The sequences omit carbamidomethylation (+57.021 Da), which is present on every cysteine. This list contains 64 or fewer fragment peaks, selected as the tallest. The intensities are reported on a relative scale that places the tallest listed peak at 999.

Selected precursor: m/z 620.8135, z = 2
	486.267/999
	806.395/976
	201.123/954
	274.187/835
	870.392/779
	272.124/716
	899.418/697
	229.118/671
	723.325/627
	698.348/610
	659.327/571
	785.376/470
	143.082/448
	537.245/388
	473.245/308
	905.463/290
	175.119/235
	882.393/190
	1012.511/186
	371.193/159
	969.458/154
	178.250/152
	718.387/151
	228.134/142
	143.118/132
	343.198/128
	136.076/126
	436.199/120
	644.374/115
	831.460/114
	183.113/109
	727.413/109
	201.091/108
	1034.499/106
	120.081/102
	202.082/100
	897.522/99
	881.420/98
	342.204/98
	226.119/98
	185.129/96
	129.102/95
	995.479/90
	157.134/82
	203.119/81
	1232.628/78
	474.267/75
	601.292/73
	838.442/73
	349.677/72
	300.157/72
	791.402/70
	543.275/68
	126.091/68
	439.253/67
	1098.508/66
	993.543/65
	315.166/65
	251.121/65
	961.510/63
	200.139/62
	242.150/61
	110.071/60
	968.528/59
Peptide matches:
* DLLNSPDPDVR | 99%
Modifications: none
From protein: Uncharacterized protein (Moth_1668, Q2RHW9)
Peak annotations: 175.119 y1 | 200.139 int LN-28 | 201.123 a2 | 202.082 int NS | 228.134 int LN | 229.118 b2 | 274.187 y2 | 315.166 int LNS | 342.204 b3 | 349.677 y6^2+ | 486.267 y4 | 543.275 b5 | 601.292 y5 | 698.348 y6 | 785.376 y7 | 881.420 y8-18 | 882.393 y8-17 | 899.418 y8 | 995.479 y9-17 | 1012.511 y9
Another precursor seems to contribute: AAEVFWTNM[Oxidation]R (2+), giving 143.082 b2 | 272.124 b3 | 371.193 b4 | 436.199 y3 | 537.245 y4 | 723.325 y5 | 870.392 y6 | 969.458 y7 | 1098.508 y8

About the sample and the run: The sample is from Moorella thermoacetica ATCC 39073. Experimental condition: strain: ATCC 39073. The digestion used trypsin. How were the spectra acquired? On Orbitrap Fusion Lumos, using HCD.